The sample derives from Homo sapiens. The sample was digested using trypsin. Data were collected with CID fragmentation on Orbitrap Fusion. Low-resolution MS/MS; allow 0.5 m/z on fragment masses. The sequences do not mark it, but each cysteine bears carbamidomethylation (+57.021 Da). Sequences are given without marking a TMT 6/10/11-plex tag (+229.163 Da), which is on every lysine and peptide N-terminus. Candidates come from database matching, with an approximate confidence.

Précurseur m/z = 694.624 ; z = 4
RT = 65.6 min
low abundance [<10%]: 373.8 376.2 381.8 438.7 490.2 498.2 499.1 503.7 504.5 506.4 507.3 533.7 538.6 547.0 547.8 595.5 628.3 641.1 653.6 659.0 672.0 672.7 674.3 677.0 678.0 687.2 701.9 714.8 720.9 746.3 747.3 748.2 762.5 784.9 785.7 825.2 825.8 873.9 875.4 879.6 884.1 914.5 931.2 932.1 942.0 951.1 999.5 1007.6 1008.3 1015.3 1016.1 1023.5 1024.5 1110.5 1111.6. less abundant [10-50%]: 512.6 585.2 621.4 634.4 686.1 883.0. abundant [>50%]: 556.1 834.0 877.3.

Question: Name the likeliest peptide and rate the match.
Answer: WSMQNFSPQCSIVLLEHLK
Est. probability: 99%
Lower-ranked matches: n/a

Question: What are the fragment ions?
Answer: 512.6 b6 2+, 556.1 y12 3+, 585.2 y13 3+, 634.4 b3, 720.9 y10 2+, 762.5 b4, 834.0 y12 2+, 877.3 y13 2+, 1023.5 b6, 1024.5 b6 isotope, 1110.5 b7, 1111.6 b7 isotope

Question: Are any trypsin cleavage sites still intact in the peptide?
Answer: The peptide contains none.

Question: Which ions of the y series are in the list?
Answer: y10, y12 and y13.